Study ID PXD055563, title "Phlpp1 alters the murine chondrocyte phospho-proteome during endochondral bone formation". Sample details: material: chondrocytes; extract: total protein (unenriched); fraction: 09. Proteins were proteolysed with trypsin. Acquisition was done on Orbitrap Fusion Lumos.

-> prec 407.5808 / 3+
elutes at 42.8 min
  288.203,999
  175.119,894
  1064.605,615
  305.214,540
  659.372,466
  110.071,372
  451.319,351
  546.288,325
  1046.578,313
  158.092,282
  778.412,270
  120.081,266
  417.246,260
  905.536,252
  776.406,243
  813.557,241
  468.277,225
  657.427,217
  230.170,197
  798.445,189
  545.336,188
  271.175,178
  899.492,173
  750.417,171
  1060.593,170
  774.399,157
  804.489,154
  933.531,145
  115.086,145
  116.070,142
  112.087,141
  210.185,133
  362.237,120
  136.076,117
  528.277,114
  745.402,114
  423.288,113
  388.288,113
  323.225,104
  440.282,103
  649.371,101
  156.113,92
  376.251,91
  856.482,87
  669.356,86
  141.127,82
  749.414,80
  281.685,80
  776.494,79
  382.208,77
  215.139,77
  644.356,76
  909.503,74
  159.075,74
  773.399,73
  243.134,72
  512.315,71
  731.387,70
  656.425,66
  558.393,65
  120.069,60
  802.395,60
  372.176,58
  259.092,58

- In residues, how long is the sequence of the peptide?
  It contains 7 residues.

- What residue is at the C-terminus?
  Arginine, written R.

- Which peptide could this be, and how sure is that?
  * (+304.21)-TRLEEIR (prob. 0.95)

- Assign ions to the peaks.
  175.119 is y1 +R | 288.203 is y2 +I | 417.246 is y3 +E | 546.288 is y4 +E | 659.372 is y5 +L | 281.685 is b2^2 +(+304.21)-TR | 804.489 is b4 +LE | 933.531 is b5 +E | 158.092 is y1-NH3 | 271.175 is y2-NH3 | 528.277 is y4-H2O | 798.445 is y6-NH3 | 545.336 is b2-NH3 | 776.494 is a4 | 905.536 is a5 | 372.176 is internal-LEE | 112.087 is immonium R-NH3 | 305.214 is intact tag

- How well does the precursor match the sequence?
  Theoretical m/z = 407.5809, thus error = -0.3 ppm.

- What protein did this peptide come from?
  Deoxyribose-phosphate aldolase (Dera, Q91YP3), residues 138 to 144; number of other genes with the same peptide: 1.